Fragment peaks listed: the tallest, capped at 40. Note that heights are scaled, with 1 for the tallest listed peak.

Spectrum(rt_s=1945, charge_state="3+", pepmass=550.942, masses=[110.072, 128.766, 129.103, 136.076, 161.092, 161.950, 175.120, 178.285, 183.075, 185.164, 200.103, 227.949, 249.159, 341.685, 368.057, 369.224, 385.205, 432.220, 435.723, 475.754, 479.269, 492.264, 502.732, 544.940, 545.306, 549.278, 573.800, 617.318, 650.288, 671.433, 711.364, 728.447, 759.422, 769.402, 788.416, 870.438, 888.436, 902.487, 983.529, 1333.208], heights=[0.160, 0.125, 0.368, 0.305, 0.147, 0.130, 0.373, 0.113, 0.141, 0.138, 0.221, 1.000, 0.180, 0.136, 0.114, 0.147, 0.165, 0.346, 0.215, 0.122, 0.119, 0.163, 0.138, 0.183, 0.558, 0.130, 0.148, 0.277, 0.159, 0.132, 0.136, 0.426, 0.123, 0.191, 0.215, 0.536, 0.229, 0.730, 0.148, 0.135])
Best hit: QTSTSYLTSHLAADR - confident, 99%
Mods: none
Chemical formula: C69H111N21O26
Monoisotopic mass: 1649.8009 Da
Matched intensity: 44%
Protein match: non-specific serine/threonine protein kinase (Csnk1g1, A0AAX6R8Z8)
Precursor neutral mass: 1649.804 Da
Peak labels:
y5+	545.306
y8+	870.438
y1+	175.120
y4+	432.220
imm Y	136.076
y11++	617.318
y8++	435.723
y7+	769.402
parent-H2O+++	544.940
y7++	385.205
y9++	492.264
imm H	110.072
b6-H2O+	650.288
y9+	983.529
y10++	573.800
y6++	341.685
y13++	711.364

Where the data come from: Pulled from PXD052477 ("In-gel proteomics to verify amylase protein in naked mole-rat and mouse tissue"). Organisms in this study: Mus musculus and Heterocephalus glaber. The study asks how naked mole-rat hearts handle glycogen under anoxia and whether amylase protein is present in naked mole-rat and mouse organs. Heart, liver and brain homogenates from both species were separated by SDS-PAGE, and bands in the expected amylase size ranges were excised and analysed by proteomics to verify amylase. The sample: extract: in-gel tryptic digest. Cleaved with trypsin. The measurements used Orbitrap Exploris 480 as the mass spectrometer and HCD for fragmentation.